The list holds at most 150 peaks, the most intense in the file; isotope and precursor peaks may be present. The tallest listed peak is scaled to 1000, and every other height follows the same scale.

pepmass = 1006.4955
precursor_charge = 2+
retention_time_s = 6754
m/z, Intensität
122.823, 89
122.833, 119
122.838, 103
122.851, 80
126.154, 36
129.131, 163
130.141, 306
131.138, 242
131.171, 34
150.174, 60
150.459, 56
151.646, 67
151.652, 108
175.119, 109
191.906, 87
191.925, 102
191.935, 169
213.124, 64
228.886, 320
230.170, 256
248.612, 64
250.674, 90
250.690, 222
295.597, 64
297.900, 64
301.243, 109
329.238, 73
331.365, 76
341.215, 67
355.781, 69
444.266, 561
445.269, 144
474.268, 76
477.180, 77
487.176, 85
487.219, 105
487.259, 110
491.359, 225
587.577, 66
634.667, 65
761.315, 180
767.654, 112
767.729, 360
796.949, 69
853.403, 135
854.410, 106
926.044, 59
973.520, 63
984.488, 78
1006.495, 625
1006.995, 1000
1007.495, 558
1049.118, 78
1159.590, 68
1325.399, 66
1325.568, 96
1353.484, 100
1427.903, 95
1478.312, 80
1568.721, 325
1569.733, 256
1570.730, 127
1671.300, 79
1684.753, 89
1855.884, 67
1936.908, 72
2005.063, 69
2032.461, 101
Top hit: [TMT6plex]-VDPTMTVADSYELGER
Posterior probability: 90%
Lower-ranked matches: nothing close
Modifications: a TMT 6/10/11-plex tag on the N-terminus | Elemental formula: C83[13C]4H139N20[15N]O31S | Explained intensity: 53% | Bonds covered: 6 of 15 | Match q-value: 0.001 | Precursor neutral mass: 2010.976 Da | Stretches of unproven order: P3-V7, A8-D9, S10-E12, L13-E15
Annotated peaks:
mz,ion
129.131,reporter
130.141,reporter
131.138,reporter
175.119,y1
230.170,intact tag
301.243,a1
329.238,b1
444.266,b2
445.269,b2 M+1
474.268,y4
853.403,y7
854.410,y7 M+1
973.520,b7
1006.495,prec 2+
1006.995,prec 2+ M+1
1007.495,prec 2+ M+2
1159.590,b9
1568.721,y14
1569.733,y14 M+1
1570.730,y14 M+2

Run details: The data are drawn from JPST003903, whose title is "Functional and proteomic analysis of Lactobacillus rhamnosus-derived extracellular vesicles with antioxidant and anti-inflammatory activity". The origin of the sample is Lacticaseibacillus rhamnosus. Sample details: strain: BS-Pro-8 (KCTC 15876BP); material: bacterial vesicles (extracellular vesicles and cell-derived vesicles, pooled); method: TMT 6-plex, nano-LC C18, Orbitrap Exploris 480; tmt channels: extracellular vesicles and cell-derived vesicles. Enzyme: trypsin. These are HCD spectra.